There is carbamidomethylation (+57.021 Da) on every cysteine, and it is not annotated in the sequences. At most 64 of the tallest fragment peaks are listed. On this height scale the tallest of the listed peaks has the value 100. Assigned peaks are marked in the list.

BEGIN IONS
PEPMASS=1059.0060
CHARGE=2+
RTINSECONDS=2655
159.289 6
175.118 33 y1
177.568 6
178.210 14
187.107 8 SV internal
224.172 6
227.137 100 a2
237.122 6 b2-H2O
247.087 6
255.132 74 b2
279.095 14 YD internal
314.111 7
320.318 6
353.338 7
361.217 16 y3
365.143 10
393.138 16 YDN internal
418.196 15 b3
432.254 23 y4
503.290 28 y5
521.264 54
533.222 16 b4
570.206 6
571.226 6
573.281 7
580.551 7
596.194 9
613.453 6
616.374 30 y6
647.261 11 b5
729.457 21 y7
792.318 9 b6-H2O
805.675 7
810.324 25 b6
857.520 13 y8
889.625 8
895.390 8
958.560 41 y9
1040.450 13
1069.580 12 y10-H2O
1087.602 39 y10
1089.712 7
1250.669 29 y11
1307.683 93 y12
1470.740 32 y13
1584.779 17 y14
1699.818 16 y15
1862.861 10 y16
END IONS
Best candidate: (+26.02)-EVYDNYGYETQILAASVR (prob. 0.85) / another sequence or form (prob. 0.15)
Mods: an acetaldehyde adduct on the N-terminus
Calculated monoisotopic mass: 2116.0113 Da
Precursor error: -6.5 ppm
Explained intensity: 78%
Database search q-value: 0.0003
Protein: Probable transaldolase (tal, A5FB46)
Taxon: Flavobacterium johnsoniae
Neutral mass: 2115.997 Da
Residues whose order the peaks leave open: E1-V2, S16-V17

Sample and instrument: This one is from Flavobacterium johnsoniae UW101. Experimental condition: strain: UW101; material: soluble fraction; extract: SDS-PAGE gel bands, trypsin digest. The digesting enzyme was trypsin. MS used: Orbitrap Fusion Lumos.